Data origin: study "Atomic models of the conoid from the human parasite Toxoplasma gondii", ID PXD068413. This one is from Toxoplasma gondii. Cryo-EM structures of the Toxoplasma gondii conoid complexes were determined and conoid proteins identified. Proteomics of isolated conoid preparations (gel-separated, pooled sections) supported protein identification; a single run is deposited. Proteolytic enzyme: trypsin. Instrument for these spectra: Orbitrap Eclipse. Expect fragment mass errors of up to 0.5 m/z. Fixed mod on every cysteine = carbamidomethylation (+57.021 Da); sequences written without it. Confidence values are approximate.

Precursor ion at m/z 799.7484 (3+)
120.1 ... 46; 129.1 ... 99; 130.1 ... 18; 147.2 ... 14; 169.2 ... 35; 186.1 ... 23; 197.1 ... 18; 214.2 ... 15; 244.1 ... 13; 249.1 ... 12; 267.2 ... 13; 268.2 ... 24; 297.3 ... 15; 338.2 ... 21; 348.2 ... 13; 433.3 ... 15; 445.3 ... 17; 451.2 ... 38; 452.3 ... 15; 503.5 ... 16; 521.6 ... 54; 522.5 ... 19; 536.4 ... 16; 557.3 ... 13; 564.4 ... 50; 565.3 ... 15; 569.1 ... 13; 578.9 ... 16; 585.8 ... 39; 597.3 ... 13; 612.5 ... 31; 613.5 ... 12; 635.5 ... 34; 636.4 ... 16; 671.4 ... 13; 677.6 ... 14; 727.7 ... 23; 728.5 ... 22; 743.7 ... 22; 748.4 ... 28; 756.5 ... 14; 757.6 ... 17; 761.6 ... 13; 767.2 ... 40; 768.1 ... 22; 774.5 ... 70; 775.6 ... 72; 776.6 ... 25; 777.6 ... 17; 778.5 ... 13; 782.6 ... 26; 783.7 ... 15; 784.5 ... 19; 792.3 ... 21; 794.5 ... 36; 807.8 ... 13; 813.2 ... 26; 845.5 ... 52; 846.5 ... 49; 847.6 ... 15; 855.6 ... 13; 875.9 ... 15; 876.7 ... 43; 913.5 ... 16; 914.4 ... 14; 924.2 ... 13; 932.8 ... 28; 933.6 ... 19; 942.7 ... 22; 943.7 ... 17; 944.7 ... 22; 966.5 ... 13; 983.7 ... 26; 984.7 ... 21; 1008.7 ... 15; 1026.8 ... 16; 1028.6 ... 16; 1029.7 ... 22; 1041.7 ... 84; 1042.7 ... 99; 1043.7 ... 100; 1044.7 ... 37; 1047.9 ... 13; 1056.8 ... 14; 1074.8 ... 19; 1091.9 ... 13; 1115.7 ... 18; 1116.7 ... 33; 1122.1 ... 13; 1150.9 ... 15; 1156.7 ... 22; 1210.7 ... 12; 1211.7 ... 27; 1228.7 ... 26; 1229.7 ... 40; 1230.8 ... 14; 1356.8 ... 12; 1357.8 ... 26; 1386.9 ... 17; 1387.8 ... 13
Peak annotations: 147.2 y1 +K | 348.2 y3 +NS | 564.4 y5 +SE | 677.6 y6 +L | 774.5 y7 +P | 845.5 y8 +A | 944.7 y9 +V | 1041.7 y10 +P | 521.6 y10(2+) | 585.8 y11(2+) +K | 807.8 y15(2+) | 932.8 y17(2+) +IH | 1047.9 y19(2+) +ET | 433.3 b4 | 784.5 b7 +TIH | 913.5 b8 +E | 1028.6 b9 +N(deam) | 1115.7 b10 +S | 1228.7 b11 +I | 1356.8 b12 +K | 727.7 b13(2+) +P | 612.5 b17(3+) | 129.1 a2 or y1-18 | 756.5 y7-18 or a7 | 120.1 imm(F) | 565.3 y5 iso1
ID: VGFETIHEN(deam)SIKPVAPLSENSK
Probability correct: 90%
Formula: C106H169N27O36 | Theoretical neutral mass: 2396.2224 Da | Intensity explained: 32% | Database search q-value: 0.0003 | From protein: Uncharacterized protein (TGME49_231410, A0A125YYF7) | Residues: 520-541 | Neutral mass: 2396.223 Da